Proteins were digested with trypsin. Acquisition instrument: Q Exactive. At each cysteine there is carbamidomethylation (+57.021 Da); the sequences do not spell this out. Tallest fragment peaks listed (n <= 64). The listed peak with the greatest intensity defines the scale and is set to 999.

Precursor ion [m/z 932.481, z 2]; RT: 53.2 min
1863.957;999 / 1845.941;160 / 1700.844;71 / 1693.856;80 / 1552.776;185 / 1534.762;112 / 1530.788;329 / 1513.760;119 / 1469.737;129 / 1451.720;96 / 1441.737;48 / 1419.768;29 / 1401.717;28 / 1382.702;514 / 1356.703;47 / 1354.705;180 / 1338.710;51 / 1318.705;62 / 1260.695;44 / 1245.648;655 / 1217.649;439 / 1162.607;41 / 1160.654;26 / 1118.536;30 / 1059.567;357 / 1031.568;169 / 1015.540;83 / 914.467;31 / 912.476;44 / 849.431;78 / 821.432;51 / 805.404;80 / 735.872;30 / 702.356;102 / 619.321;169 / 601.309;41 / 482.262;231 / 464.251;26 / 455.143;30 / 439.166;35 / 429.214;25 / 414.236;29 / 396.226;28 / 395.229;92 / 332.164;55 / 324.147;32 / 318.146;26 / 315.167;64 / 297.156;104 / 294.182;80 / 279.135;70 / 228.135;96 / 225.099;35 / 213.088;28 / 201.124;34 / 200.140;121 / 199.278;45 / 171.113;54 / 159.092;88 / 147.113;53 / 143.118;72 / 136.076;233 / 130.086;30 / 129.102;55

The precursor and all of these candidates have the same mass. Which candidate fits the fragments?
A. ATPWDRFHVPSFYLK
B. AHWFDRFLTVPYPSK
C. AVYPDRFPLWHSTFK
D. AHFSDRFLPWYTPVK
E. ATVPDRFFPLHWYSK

(C)

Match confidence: 99%
Annotated peaks: y1 +K 147.113; y2 +F 294.182; y3 +T 395.229; y4 +S 482.262; y5 +H 619.321; y6 +W 805.404; y8 +PL 1015.540; y9 +F 1162.607; y10 +R 1318.705; y12 +PD 1530.788; y13 +Y 1693.856; b2 +AV 171.113; b6 702.356; b7 +F 849.431; b9 +PL 1059.567; b10 +W 1245.648; b11 +H 1382.702; b12 +S 1469.737; y1-H2O 129.102; y1-NH3 130.086; y4-H2O 464.251; y5-H2O 601.309; y12-NH3 1513.760; b12-H2O 1451.720; b13-H2O 1552.776; a2 143.118; a7 821.432; a9 1031.568; a10 1217.649; a11 1354.705; a12 1441.737; precursor 1863.957; int(PD) 213.088; int(HS) 225.099; int(WH) 324.147; Y immonium 136.076; W immonium 159.092